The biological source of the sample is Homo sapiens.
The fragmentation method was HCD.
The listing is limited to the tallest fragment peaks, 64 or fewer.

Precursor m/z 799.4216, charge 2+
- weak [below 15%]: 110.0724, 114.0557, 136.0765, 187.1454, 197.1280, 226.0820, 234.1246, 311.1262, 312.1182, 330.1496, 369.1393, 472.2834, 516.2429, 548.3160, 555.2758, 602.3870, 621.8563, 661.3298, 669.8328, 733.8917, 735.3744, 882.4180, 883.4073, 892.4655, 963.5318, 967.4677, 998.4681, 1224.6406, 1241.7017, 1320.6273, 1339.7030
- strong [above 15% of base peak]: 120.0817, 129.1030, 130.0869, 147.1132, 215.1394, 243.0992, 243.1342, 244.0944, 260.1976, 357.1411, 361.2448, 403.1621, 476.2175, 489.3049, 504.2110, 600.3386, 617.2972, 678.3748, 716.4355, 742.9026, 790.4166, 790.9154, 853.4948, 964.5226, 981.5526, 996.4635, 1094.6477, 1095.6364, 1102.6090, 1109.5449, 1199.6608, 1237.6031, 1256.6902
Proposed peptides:
- (+42.01)-AENFIQHNLQTLK, secure
Mods: acetylation on the N-terminus
Formula: C71H112N20O22
Calculated monoisotopic mass: 1596.8260 Da
Cleavages seen: 12 of 12
Protein: Lysophosphatidic acid receptor 6 (LPAR6, P43657)
Taxon: Homo sapiens
Peak labels:
147.1132 y1
260.1976 y2
361.2448 y3
489.3049 y4
602.3870 y5
716.4355 y6
853.4948 y7
981.5526 y8
1094.6477 y9
1241.7017 y10
678.3748 y11++
742.9026 y12++
114.0557 b1
243.0992 b2
357.1411 b3
504.2110 b4
617.2972 b5
882.4180 b7
996.4635 b8
1109.5449 b9
555.2758 b9++
1237.6031 b10
669.8328 b11++
129.1030 y1-H2O
130.0869 y1-NH3
472.2834 y4-NH3
963.5318 y8-H2O
964.5226 y8-NH3
733.8917 y12-H2O++
1320.6273 b11-H2O
476.2175 a4
790.4166 p-H2O++
790.9154 p-NH3++
187.1454 internal-TL-CO
197.1280 internal-TL-H2O
215.1394 internal-TL
226.0820 internal-EN-H2O
244.0944 internal-EN
110.0724 immonium H
120.0817 immonium F